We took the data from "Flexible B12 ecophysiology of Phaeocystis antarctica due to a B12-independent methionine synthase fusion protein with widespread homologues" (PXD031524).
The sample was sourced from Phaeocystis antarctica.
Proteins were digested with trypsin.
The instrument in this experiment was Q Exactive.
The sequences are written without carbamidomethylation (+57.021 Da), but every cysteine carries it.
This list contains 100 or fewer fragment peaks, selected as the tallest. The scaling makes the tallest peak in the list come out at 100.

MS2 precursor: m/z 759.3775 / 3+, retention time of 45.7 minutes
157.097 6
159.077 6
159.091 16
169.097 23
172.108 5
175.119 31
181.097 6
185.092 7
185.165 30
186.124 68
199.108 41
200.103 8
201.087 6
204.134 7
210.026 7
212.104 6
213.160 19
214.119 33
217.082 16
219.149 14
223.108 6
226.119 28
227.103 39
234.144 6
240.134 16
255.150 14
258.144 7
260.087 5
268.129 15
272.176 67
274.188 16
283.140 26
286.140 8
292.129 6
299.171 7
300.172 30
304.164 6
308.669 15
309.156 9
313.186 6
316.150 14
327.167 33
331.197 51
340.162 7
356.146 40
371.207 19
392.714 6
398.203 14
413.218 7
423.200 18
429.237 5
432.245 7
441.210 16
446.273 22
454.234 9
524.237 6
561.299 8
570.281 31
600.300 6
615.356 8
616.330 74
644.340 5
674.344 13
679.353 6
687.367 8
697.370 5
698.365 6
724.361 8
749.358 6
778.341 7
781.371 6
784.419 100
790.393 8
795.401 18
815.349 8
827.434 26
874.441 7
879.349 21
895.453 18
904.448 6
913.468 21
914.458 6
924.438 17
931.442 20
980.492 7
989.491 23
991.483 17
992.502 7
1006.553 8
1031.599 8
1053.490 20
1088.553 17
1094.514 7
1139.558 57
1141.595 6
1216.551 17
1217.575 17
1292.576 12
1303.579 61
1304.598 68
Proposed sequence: WIAPQTPGAGGTPEEPAPSTPSK, 0.99
PTMs: none
Formula: C101H154N26O34
Calculated mass: 2275.1121 Da
Share of listed intensity explained: 43%
Backbone bonds with an ion: 11 of 22
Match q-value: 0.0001
From protein: PCI domain-containing protein (PANT1444_LOCUS991, A0A7S0DX25)
Protein positions: 33-55
Precursor neutral mass: 2275.111 Da
Order not shown by the fragments: W1-I2, P4-T6, P7-T12, P13-E14, P18-S19, S22-K23
Peaks accounted for:
mz,ion
157.097,y3-H2O²⁺
159.091,Imm-W
226.119,internal-PGA
234.144,y2
268.129,internal-PST-H2O
272.176,a2
283.140,internal-PGAG
286.140,internal-PST
300.172,b2
308.669,y6²⁺
309.156,internal-PQT-H2O
313.186,y3-H2O
327.167,internal-PQT
331.197,y3
340.162,internal-PGAGG
356.146,internal-PEE
371.207,b3
392.714,y8²⁺
398.203,internal-APQT
432.245,y4
441.210,internal-PGAGGT
524.237,internal-PEEPA
570.281,y11²⁺
616.330,y6
679.353,b6-H2O
687.367,y7
697.370,b6
781.371,y17-H2O²⁺
784.419,y8
790.393,y17²⁺
895.453,y9-H2O
913.468,y9
1139.558,y11